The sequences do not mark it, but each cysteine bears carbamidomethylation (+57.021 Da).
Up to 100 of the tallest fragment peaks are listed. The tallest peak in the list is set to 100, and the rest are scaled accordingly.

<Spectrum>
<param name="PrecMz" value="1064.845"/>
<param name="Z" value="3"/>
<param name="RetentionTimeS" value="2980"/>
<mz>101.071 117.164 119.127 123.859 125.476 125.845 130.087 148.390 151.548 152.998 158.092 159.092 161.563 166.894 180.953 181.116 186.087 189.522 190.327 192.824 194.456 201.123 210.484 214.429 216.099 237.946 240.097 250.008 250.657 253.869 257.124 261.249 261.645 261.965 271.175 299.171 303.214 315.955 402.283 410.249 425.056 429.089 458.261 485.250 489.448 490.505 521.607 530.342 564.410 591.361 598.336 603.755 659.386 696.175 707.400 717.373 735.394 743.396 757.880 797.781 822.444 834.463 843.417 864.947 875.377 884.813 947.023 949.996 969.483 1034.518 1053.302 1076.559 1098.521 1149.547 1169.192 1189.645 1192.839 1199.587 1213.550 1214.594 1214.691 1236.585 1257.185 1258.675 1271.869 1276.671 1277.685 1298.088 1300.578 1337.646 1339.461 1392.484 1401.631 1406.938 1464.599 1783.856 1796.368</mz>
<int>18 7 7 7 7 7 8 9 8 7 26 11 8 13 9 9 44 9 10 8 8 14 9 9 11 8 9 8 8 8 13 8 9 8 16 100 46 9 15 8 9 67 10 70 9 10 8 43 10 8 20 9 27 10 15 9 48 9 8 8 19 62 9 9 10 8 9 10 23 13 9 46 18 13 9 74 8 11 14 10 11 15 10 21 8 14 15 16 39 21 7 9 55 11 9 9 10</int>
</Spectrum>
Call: NALWLHVNQLSQQCVTSDEM[Oxidation]YEQVRK [99%]
Mods: oxidation on M20
Molecular formula: C136H214N40O45S2
Theoretical neutral mass: 3191.5128 Da
Cleavages seen: 19 of 25
Peak annotations: 101.071 -> imm. Q | 130.087 -> y1-NH3 | 158.092 -> a2 | 159.092 -> imm. W | 186.087 -> b2 | 201.123 -> LS internal | 216.099 -> SQ internal | 257.124 -> QQ internal | 271.175 -> a3 | 299.171 -> b3 | 303.214 -> y2 | 402.283 -> y3 | 485.250 -> b4 | 530.342 -> y4 | 598.336 -> b5 | 659.386 -> y5 | 707.400 -> a6 | 717.373 -> b6-H2O | 735.394 -> b6 | 822.444 -> y6 | 834.463 -> b7 | 969.483 -> y7 | 1034.518 -> y8-CH4SO | 1076.559 -> b9 | 1098.521 -> y8 | 1149.547 -> y9-CH4SO | 1189.645 -> b10 | 1213.550 -> y9 | 1236.585 -> y10-CH4SO | 1258.675 -> b11-H2O | 1276.671 -> b11 | 1277.685 -> b11 isotope | 1298.088 -> y21++ | 1300.578 -> y10 | 1401.631 -> y11

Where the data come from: Species: Homo sapiens. Conditions of this sample: clinical group: histologically normal; time: adult; material: platelets; extract: SDS-PAGE gel protein fractionation; method: gel fractionation, LTQ Orbitrap Velos; fraction: 21. Digestion enzyme: trypsin. Ions fragmented via HCD.